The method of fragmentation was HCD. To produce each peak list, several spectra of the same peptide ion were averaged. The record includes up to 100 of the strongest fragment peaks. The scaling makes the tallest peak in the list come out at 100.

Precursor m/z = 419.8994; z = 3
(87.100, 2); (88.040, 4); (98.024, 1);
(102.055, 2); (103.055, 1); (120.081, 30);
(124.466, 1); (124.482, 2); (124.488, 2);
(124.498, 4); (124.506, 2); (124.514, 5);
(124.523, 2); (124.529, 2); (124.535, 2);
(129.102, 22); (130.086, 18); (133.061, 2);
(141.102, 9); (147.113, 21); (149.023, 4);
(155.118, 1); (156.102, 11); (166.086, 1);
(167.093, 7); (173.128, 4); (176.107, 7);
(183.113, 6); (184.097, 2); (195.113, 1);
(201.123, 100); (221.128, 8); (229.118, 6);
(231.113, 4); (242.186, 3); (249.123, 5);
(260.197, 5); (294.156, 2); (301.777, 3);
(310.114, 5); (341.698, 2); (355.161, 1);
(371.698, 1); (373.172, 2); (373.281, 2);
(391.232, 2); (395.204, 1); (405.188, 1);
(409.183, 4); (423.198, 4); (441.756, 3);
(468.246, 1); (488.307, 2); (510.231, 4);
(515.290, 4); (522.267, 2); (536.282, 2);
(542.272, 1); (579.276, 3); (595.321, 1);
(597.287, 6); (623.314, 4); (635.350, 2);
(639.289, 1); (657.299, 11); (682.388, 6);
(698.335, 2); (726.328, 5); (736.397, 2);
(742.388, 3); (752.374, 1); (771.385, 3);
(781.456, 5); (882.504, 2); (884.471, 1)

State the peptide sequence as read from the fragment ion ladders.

Precursor at m/z 419.8994 and 3+, hence neutral mass 1256.676 Da.

y ladder, read from the C-terminal end, beginning with water plus a proton (19.018):
y1 147.113: +128.095 = K
y2 260.197: +113.084 = L/I
y3 373.281: +113.084 = L/I
y4 488.307: +115.026 = D
y? 682.388: +194.081 = tentatively G + H, order unknown
y? 781.456: +99.068 = V
y? 882.504: +101.048 = T
Last y ion to MH+: 375.18 = a gap of unknown composition

Combined: [gap 375.18]TV[gap 194.081]DLLK. These steps give only the mass of each gap. Any L could be I.

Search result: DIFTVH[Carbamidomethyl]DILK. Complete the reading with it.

DIF weighs 375.179, for the gap of 375.18.
H[Carbamidomethyl] weighs 194.080, for the gap of 194.081.
The whole peptide comes to 1256.676 Da, against 1256.676 measured.

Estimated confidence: confident, 98%
Assignments: 88.040 a1 | 120.081 F immonium | 129.102 y1-H2O | 130.086 y1-NH3 | 147.113 y1 | 201.123 a2 | 221.128 internal FT-CO | 229.118 b2 | 231.113 internal FT-H2O | 242.186 y2-H2O | 249.123 internal FT | 260.197 y2 | 294.156 internal VH[Carbamidomethyl] | 310.114 internal H[Carbamidomethyl]D | 341.698 y5(2+) | 373.281 y3 | 391.232 y6(2+) | 395.204 internal TVH[Carbamidomethyl] | 409.183 internal VH[Carbamidomethyl]D | 423.198 internal H[Carbamidomethyl]DI | 441.756 y7(2+) | 488.307 y4 | 510.231 internal TVH[Carbamidomethyl]D | 515.290 y8(2+) | 522.267 internal VH[Carbamidomethyl]DI | 536.282 internal H[Carbamidomethyl]DIL | 542.272 internal FTVH[Carbamidomethyl] | 682.388 y5 | 752.374 b6-H2O | 781.456 y6 | 882.504 y7